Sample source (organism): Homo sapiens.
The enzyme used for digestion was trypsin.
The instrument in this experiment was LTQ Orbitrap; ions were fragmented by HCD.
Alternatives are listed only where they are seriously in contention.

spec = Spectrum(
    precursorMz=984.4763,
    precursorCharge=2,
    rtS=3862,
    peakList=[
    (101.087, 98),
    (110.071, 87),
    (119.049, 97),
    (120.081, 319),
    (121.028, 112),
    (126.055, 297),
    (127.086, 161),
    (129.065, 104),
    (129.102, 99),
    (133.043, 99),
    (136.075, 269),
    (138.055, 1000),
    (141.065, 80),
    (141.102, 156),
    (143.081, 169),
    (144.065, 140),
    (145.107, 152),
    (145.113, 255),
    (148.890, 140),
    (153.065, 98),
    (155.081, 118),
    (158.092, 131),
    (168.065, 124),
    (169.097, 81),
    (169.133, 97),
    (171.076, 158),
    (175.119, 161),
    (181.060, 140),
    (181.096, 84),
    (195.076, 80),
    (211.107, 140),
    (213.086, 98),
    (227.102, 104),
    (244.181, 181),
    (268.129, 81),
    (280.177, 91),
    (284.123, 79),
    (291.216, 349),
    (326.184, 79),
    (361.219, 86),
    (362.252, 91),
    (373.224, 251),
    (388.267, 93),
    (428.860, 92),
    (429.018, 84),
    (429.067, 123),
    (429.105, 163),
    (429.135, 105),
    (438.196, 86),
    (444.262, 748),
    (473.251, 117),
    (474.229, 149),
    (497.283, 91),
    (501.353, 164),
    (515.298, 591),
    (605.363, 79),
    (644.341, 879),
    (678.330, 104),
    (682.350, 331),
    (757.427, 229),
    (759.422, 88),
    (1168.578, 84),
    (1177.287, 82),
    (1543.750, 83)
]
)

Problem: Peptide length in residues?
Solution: 17 residues.

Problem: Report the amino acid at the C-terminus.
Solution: It is arginine (R).

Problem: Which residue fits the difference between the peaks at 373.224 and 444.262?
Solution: Difference 71.038, in line with alanine (A) (residue mass 71.037).

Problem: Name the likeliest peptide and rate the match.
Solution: [+144.1021]-VEAAEIVEGEDSAYSVR 0.90

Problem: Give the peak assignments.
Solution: 644.34 is b5, 444.26 is b3, 515.30 is b4, 682.35 is y6, 136.08 is imm. Y, 373.22 is b2, 757.43 is b6, 244.18 is b1, 175.12 is y1, 158.09 is y1-NH3, 497.28 is b4-H2O, 361.22 is y3